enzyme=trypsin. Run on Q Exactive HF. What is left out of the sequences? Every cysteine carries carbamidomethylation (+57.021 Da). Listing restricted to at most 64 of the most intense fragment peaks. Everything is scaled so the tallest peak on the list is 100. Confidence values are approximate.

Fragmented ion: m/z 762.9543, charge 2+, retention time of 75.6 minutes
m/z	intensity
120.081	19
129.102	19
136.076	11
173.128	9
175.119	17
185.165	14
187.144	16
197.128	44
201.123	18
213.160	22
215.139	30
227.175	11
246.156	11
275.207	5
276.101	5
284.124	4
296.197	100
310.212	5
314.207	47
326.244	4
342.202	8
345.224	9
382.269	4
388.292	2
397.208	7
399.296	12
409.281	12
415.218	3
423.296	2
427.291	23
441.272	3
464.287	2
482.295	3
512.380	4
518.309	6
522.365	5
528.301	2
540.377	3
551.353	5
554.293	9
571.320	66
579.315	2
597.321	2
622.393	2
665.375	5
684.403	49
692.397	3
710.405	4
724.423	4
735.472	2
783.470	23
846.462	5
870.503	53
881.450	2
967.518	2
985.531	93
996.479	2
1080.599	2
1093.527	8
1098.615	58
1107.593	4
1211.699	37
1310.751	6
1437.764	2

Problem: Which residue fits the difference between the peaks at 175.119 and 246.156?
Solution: The two peaks differ by 71.037; this matches alanine (A), residue mass 71.037.

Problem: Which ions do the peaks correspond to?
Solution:
- 175.119: y1 +R
- 246.156: y2 +A
- 345.224: y3 +V
- 571.320: y5 +PE
- 684.403: y6 +L
- 783.470: y7 +V
- 870.503: y8 +S
- 985.531: y9 +D
- 1098.615: y10 +L
- 1211.699: y11 +L
- 215.139: b2 +LT
- 314.207: b3 +V
- 427.291: b4 +L
- 540.377: b5 +L
- 554.293: y5-NH3
- 967.518: y9-H2O
- 1080.599: y10-H2O
- 197.128: b2-H2O
- 296.197: b3-H2O
- 409.281: b4-H2O
- 522.365: b5-H2O
- 724.423: b7-H2O
- 187.144: a2
- 399.296: a4
- 512.380: a5
- 173.128: internal TV-CO
- 185.165: internal VL-CO
- 201.123: internal TV
- 213.160: internal VL
- 227.175: internal LL
- 310.212: internal VLP
- 326.244: internal VLL
- 342.202: internal LLD
- 397.208: internal PEVA
- 415.218: internal LDSV
- 441.272: internal VLLD

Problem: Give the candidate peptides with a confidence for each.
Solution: LTVLLDSVLPEVAR (prob. 99%)
Probably co-isolated: TDLEM[+15.9949]QIESLNEELAYLKK (3+, m/z 761.72): y2 275.207, y3 388.292, y4 551.353, y5 622.393, y6 735.472